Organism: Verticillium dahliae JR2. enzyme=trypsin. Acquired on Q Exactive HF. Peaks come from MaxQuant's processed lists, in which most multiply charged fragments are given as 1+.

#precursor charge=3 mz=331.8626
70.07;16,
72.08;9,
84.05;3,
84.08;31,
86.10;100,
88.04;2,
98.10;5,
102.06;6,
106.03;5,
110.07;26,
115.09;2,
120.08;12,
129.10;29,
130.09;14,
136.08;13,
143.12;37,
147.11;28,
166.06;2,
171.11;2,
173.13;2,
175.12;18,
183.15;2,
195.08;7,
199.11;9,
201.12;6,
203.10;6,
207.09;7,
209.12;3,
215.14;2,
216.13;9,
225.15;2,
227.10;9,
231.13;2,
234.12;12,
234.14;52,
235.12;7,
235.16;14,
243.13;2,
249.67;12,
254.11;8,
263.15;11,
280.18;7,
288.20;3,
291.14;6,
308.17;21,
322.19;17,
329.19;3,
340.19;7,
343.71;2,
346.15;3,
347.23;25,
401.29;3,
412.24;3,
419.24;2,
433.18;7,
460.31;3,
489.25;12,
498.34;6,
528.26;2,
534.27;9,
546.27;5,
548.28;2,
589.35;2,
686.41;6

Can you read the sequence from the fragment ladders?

The neutral mass calculated from the precursor m/z 331.8626 and charge 3+ is 992.566 Da.

y series, read from the C-terminus, beginning at water plus a proton (19.018):
y1 147.11: +128.09 = K
y2 234.14: +87.03 = S
y3 347.23: +113.09 = L/I
y4 460.31: +113.08 = L/I
y5 589.35: +129.04 = E
y6 686.41: +97.06 = P
How far from the last y ion to MH+? 307.16 = an unread stretch

In the b series, reading runs from the N-terminus and begins at a proton (1.007):
b1 171.11: +170.10 = L/I with the terminal +57.02
b2 308.17: +137.06 = H
b4 534.27: +226.10 = a gap consistent with E + P

The spectrum matches [Carbamidomethyl]-LHPELLSK, whose calculated mass is 992.565 Da. The ladders do not distinguish L from I.

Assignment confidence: fairly high
Peak annotations: 70.07 imm. P, 84.05 imm. E-H2O, 84.08 imm. K-NH3, 86.10 imm. L/I, 102.06 imm. E, 110.07 imm. H, 129.10 y1-H2O, 130.09 y1-NH3, 143.12 a1, 147.11 y1, 171.11 b1, 173.13 internal LS-CO, 199.11 internal PE-CO, 201.12 internal LS, 215.14 internal EL-CO, 216.13 y2-H2O, 227.10 internal PE, 234.14 y2, 235.12 internal HP, 243.13 internal EL, 280.18 a2, 308.17 b2, 340.19 internal PEL, 343.71 y6²⁺, 347.23 y3, 412.24 y7²⁺, 460.31 y4, 534.27 b4, 589.35 y5, 686.41 y6